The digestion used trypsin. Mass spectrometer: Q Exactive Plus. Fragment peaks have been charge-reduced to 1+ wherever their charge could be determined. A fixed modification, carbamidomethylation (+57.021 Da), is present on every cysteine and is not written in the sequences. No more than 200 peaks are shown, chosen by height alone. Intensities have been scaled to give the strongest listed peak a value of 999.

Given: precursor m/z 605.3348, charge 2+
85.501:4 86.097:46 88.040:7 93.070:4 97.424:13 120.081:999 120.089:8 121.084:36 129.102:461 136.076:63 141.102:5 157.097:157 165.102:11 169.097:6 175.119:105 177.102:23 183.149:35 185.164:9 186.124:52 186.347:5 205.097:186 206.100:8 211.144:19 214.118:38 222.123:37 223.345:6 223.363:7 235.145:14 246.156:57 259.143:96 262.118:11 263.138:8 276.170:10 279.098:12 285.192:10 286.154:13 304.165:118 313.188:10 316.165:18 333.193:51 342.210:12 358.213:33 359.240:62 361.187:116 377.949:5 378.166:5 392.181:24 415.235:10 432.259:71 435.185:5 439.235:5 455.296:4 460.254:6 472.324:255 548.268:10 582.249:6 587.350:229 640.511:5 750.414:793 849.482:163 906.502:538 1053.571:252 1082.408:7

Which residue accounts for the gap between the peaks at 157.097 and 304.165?
Spacing 147.068 -> phenylalanine (F), residue mass 147.068.

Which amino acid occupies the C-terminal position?
Arginine, symbol R.

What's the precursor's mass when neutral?
1208.655 Da, which is the difference m/z − 1.00728 multiplied by 2.

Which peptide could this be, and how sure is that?
GVFGVYDIIAR
ID confidence: firm, 99%

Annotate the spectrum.
ion	m/z
imm(F)	120.081
y_6	750.414
y_8	906.502
a_2	129.102
y_4	472.324
y_9	1053.571
y_5	587.350
FG internal	205.097
y_7	849.482
b_2	157.097
b_3	304.165
b_4	361.187
y_1	175.119
a_5	432.259
imm(Y)	136.076
y_3	359.240
y_2	246.156
a_4	333.193
imm(L/I)	86.097
imm(F) 13C	121.084
YDI internal	392.181
FG-CO internal	177.102
VY-CO internal	235.145
b_3-H2O	286.154
y_3-NH3	342.210
YD internal	279.098
a_3	276.170
FG internal 13C	206.100
VY internal	263.138
imm(D)	88.040
b_5	460.254
VYD internal	378.166
GVYD internal	435.185
y_4-NH3	455.296